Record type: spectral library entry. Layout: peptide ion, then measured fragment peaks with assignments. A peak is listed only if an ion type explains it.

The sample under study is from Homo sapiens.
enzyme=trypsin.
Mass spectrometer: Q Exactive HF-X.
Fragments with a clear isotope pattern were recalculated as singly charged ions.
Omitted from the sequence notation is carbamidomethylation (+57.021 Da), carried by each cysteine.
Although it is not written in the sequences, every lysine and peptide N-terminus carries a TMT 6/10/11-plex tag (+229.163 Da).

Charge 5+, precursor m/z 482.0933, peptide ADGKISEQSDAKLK
(1287.735 14.3) = b8
(1247.776 7.4) = y7
(1230.750 13.0) = y7-17
(1159.675 24.4) = b7
(1131.680 17.2) = a7
(1119.717 41.2) = y6
(1032.685 24.6) = y5
(1030.630 22.9) = b6
(1012.620 20.9) = b6-18
(1002.637 8.5) = a6
(943.600 37.1) = b5
(917.657 36.9) = y4
(915.605 36.9) = a5
(846.620 13.2) = y3
(830.516 100.0) = b4
(802.521 32.9) = a4
(631.364 3.5) = internal SDAK
(489.361 11.4) = y2
(416.237 10.5) = b2
(376.277 41.8) = y1
(230.171 73.2) = intact tag
(217.083 4.9) = internal SE
(199.072 4.9) = internal SE-18
(189.087 3.7) = internal SE-28
(102.055 8.0) = immonium E
(101.071 7.4) = immonium Q
Probability: 99%